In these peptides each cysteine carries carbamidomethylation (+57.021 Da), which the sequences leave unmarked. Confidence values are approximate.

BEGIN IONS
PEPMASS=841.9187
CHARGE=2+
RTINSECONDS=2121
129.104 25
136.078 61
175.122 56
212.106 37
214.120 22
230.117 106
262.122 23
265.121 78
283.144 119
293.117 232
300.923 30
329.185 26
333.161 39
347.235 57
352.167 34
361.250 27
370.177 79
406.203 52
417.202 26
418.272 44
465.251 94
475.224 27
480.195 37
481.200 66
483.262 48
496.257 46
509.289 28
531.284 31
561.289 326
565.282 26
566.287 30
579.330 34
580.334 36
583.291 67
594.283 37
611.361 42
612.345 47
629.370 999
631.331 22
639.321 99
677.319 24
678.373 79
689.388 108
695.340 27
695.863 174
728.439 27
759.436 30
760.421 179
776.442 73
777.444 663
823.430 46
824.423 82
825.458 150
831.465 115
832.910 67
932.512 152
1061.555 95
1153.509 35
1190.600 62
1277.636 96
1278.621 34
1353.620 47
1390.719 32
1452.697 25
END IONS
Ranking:
1. YELSEETAAKPASMR [high]
Molecular formula: C71H115N19O26S | Matched intensity: 36% | Precursor neutral mass: 1681.823 Da
Interpreted peaks: y(5) (561.289), b(2) (293.117), y(7) (760.421), y(13) 2+ (695.863), y(9) (932.512), y(8) (831.465), y(6) (689.388), y(12) 2+ (639.321), y(12) (1277.636), y(10) (1061.555), a(2) (265.121), p-H2O 2+ (832.910), y(11) (1190.600), imm. Y (136.078), y(1) (175.122), b(3) (406.203), y(13) (1390.719), y(10) 2+ (531.284), b(4)-H2O (475.224)

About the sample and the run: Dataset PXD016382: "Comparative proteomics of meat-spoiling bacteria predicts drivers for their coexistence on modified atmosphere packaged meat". Peptides were produced with trypsin as the protease. Instrument: Q Exactive HF-X (fragmentation by HCD).